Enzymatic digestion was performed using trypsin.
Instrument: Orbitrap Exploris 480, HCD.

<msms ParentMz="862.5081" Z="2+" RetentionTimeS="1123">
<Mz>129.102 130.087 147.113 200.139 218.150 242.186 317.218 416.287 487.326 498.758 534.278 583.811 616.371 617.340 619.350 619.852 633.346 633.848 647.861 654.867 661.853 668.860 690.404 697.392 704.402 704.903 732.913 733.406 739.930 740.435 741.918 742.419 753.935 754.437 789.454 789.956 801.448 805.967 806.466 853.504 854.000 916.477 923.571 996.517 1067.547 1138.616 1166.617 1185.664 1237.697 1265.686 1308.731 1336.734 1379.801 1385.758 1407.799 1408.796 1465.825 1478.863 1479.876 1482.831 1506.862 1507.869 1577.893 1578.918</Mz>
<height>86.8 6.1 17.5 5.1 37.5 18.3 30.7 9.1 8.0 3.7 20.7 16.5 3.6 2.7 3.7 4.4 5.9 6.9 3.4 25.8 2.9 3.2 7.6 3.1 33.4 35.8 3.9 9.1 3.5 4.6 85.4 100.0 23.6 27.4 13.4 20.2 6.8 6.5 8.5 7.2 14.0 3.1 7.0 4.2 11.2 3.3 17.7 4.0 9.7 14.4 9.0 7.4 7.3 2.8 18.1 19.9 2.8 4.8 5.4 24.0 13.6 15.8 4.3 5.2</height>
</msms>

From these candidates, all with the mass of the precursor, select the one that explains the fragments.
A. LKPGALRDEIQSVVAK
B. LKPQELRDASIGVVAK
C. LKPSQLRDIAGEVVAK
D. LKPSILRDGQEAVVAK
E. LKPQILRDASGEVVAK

Choose D, LKPSILRDGQEAVVAK.

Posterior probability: 99%
Labelled peaks: {"y1-H2O": 129.102, "y1-NH3": 130.087, "y1": 147.113, "y2-H2O": 200.139, "y2": 218.150, "b2": 242.186, "y3": 317.218, "y4": 416.287, "y5": 487.326, "y6": 616.371, "b11²⁺": 619.350, "b11²⁺+i": 619.852, "b12²⁺": 654.867, "b13²⁺": 704.402, "b13²⁺+i": 704.903, "y14-H2O²⁺": 732.913, "y14-NH3²⁺": 733.406, "y14²⁺": 741.918, "y14²⁺+i": 742.419, "b14²⁺": 753.935, "b14²⁺+i": 754.437, "b15²⁺": 789.454, "b15²⁺+i": 789.956, "y8": 801.448, "y15²⁺": 805.967, "y15²⁺+i": 806.466, "precursor-H2O²⁺": 853.504, "precursor-NH3²⁺": 854.000, "y9": 916.477, "b8": 923.571, "y11": 1185.664, "b11": 1237.697, "b12": 1308.731, "a13": 1379.801, "b13": 1407.799, "b13+i": 1408.796, "a14": 1478.863, "a14+i": 1479.876, "y14": 1482.831, "b14": 1506.862, "b14+i": 1507.869, "b15": 1577.893}